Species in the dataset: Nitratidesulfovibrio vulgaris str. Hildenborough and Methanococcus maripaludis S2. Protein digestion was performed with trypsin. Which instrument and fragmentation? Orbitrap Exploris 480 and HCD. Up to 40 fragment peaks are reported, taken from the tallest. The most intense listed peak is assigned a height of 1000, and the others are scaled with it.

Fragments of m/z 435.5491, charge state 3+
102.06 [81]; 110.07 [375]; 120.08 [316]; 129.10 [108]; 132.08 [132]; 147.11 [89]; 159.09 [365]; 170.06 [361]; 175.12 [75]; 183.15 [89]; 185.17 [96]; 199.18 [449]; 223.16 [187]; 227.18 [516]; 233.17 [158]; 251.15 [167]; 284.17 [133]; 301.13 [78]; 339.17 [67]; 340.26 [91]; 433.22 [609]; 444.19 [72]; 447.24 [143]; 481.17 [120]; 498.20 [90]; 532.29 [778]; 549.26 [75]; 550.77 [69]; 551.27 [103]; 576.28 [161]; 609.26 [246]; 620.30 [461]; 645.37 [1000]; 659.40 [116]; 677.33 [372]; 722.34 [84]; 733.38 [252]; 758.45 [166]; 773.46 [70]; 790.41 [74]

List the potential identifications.
WQEALTEYHK
Confidence: 99%
Competing matches: none found

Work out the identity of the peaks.
y1 = 147.11 | y2 = 284.17 | y3 = 447.24 | y4 = 576.28 | y5 = 677.33 | y5²⁺ = 339.17 | y6 = 790.41 | b3 = 444.19 | y1-H2O = 129.10 | y9-H2O²⁺ = 550.77 | y9-NH3²⁺ = 551.27 | b4-NH3 = 498.20 | imm(E) = 102.06 | imm(H) = 110.07 | imm(W) = 159.09
Probably co-isolated: ILIVGSGGR (2+), giving y1 = 175.12 | b2 = 227.18 | b3 = 340.26 | y5 = 433.22 | y6 = 532.29 | y7 = 645.37 | y8 = 758.45